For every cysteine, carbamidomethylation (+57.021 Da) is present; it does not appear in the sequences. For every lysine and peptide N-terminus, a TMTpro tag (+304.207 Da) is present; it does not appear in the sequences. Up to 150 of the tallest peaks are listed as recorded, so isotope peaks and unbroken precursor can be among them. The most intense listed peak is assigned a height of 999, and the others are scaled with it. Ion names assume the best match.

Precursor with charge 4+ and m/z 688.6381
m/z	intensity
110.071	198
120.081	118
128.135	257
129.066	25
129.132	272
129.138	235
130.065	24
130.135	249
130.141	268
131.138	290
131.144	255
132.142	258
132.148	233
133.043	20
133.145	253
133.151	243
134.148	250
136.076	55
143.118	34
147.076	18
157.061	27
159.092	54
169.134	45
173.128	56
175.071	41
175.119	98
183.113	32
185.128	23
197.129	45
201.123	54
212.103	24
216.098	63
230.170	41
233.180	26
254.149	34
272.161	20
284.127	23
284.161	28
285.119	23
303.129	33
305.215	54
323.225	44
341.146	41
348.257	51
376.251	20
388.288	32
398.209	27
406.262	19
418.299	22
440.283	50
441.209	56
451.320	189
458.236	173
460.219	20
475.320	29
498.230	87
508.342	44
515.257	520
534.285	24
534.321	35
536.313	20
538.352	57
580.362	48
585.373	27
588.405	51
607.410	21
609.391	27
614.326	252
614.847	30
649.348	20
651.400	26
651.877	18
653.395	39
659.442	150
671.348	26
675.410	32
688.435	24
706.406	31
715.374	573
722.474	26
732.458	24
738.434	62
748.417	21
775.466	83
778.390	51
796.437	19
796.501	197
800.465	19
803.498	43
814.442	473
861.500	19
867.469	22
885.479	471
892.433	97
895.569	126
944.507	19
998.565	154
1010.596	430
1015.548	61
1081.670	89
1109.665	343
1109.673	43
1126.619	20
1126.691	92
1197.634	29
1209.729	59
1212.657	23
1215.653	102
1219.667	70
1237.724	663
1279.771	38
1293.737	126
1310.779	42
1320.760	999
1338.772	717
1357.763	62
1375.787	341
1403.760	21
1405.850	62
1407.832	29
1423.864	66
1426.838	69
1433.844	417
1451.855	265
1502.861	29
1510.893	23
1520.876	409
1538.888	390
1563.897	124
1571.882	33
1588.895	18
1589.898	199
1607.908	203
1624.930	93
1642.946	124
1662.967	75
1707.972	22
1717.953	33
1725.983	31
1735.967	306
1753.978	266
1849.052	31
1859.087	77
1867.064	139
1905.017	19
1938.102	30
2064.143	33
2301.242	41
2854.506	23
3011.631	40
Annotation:
y1: 175.119
y4: 458.236
y5: 515.257
y6: 614.326
y7: 715.374
y8: 814.442
y9: 885.479
y10: 998.565
y11: 1126.619
b1: 376.251
b2: 475.320
b3: 588.405
b4: 659.442
b5: 796.501
b6: 895.569
b7: 1010.596
b8: 1109.665
b9: 1237.724
b10: 1338.772
b11: 1451.855
b12: 1538.888
b14: 1753.978
b15: 1867.064
b16: 1938.102
y4-NH3: 441.209
y5-NH3: 498.230
y8-H2O: 796.437
y9-H2O: 867.469
b10-H2O: 1320.760
b11-H2O: 1433.844
b12-H2O: 1520.876
b13-H2O: 1607.908
b14-H2O: 1735.967
b15-H2O: 1849.052
a1: 348.257
a8: 1081.670
a9: 1209.729
a10: 1310.779
a11: 1423.864
a12: 1510.893
a14: 1725.983
internal SS-CO: 147.076
internal SS-H2O: 157.061
internal LS-CO: 173.128
internal SS: 175.071
internal LS-H2O: 183.113
internal LA: 185.128
internal LS: 201.123
internal GPG: 212.103
internal SQ: 216.098
internal VGP: 254.149
internal AVT: 272.161
internal SSQ-H2O: 285.119
internal SSQ: 303.129
internal GPGE: 341.146
imm H: 110.071
cleaved tag: 305.215
reporter ion: 128.135
reporter ion: 129.132
reporter ion: 129.138
reporter ion: 130.135
reporter ion: 130.141
reporter ion: 131.138
reporter ion: 131.144
reporter ion: 132.142
reporter ion: 132.148
reporter ion: 133.145
reporter ion: 133.151
reporter ion: 134.148
Ranked matches: {"AVLAHVDVQTLSSQLAVTVGPGER": "99%"}
Formula: C114[13C]7H204N32[15N]2O38; Theoretical neutral mass: 2750.5251 Da; Precursor error: -0.7 ppm; Explained intensity: 76%; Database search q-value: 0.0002; Organism: Rattus norvegicus; Observed mass: 2750.523 Da; Order not shown by the fragments: P21-E23

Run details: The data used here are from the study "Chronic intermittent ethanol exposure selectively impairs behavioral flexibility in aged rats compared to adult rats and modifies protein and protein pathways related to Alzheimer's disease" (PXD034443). The analysed material came from Rattus norvegicus. Sample details: material: hippocampus; time: aged (70 weeks old at start); tmt mix: ethanol gavage and water gavage rats; fraction: 12. The digesting enzyme was trypsin. Run on Q Exactive HF.